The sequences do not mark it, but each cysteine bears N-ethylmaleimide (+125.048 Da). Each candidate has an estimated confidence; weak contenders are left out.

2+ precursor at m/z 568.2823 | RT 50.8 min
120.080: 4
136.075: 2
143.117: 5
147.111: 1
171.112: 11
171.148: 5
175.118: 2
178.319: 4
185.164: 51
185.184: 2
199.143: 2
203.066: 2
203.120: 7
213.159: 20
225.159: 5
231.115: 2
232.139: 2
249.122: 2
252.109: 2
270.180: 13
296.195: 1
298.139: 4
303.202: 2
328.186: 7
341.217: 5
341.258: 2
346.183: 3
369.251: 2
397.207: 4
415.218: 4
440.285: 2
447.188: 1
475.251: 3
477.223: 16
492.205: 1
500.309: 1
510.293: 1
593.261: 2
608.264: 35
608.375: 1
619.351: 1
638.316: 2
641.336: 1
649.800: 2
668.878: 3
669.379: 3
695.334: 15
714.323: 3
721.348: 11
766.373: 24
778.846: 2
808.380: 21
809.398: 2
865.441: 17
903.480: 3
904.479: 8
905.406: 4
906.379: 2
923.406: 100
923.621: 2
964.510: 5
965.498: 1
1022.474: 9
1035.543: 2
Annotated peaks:
ion	m/z
y1 +R	175.118
y2 +G	232.139
y3 +N	346.183
y4 +M	477.223
y5 +M	608.264
y6 +L	721.348
y7 +S	808.380
y8 +N[+0.9840]	923.406
y9 +V	1022.474
b2 +LV	213.159
b3 +N[+0.9840]	328.186
b4 +S	415.218
y8-NH3	906.379
b4-H2O	397.207
b5-H2O	510.293
b6-H2O	641.336
a2	185.164
internal-N[+0.9840]S	203.066
internal-N[+0.9840]SLM	447.188
Peptide call: LVN[+0.9840]SLMMNGR
Certainty: confident
Mods: deamidation on N3
Chemical formula: C46H82N14O15S2
Intensity explained: 61%
Observed mass: 1134.550 Da
Stretches of unproven order: none

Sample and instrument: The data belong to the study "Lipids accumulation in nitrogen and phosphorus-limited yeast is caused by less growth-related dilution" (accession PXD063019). Species in the dataset: Yarrowia lipolytica and Rhodotorula toruloides. Recorded for this sample: strain: IFO0880; material: cells; method: label-free data-dependent acquisition, Orbitrap Fusion Lumos. The protease here was trypsin. The fragments were produced by HCD.